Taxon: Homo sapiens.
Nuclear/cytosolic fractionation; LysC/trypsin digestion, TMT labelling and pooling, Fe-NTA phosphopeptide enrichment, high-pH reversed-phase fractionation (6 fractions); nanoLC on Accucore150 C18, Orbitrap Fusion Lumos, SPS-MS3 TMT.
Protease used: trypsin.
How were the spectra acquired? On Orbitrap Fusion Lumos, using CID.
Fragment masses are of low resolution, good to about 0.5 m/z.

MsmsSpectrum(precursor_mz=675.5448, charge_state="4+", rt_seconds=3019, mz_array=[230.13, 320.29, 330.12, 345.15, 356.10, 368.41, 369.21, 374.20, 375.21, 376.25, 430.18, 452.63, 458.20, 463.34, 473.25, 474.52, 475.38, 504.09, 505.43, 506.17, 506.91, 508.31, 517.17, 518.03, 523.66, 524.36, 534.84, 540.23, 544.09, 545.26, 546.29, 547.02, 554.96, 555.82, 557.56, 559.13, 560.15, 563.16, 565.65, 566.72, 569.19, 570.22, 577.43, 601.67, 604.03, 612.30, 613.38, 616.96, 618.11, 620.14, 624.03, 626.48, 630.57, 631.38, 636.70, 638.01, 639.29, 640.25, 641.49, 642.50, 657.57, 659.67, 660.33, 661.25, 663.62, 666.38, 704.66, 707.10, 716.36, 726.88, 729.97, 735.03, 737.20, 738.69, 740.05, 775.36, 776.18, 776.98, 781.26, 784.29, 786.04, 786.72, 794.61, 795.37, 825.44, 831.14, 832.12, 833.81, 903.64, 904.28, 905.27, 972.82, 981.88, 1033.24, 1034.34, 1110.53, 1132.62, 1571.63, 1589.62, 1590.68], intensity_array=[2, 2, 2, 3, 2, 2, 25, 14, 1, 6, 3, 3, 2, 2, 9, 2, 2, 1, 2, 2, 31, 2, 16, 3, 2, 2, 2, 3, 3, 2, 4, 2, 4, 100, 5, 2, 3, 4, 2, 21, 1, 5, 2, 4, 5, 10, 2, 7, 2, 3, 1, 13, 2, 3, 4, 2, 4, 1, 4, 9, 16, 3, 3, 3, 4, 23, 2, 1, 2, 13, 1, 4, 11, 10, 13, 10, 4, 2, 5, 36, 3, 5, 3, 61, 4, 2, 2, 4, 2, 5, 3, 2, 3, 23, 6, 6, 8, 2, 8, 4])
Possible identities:
1. [TMT6plex]-EADDDEEVDDNIPEM[Oxidation]PS[Phospho]PK[TMT6plex], probability 99%
Formula: C103[13C]8H174N23[15N]2O48PS | Intensity explained: 63% | Bond coverage: 12 of 18 | Protein match: DNA (cytosine-5)-methyltransferase 1 (DNMT1, P26358) | Position in protein: 698-716 | Stretches of unproven order: E1-A2, D10-N11, P13-M15, P16-S17
Interpreted peaks: 320.29 y4-H3PO4 2+, 369.21 y4 2+, 376.25 y1, 430.18 b2, 458.20 y6-H3PO4 2+, 473.25 y2, 506.91 y7-H3PO4 2+, 517.17 a3 or b7 2+, 555.82 y7 2+, 566.72 b8 2+, 612.30 y8 2+, 639.29 y4-H3PO4, 660.33 b4, 726.88 y10 2+, 737.20 y4, 738.69 b11 2+, 775.36 b5, 776.18 b5 iso1, 784.29 y11 2+, 795.37 b12 2+, 833.81 y12 2+, 904.28 b6, 905.27 b6 iso1, 981.88 b15 2+, 1033.24 b7, 1034.34 b7 iso1, 1110.53 y7, 1132.62 b8, 1589.62 b12, 1590.68 b12 iso1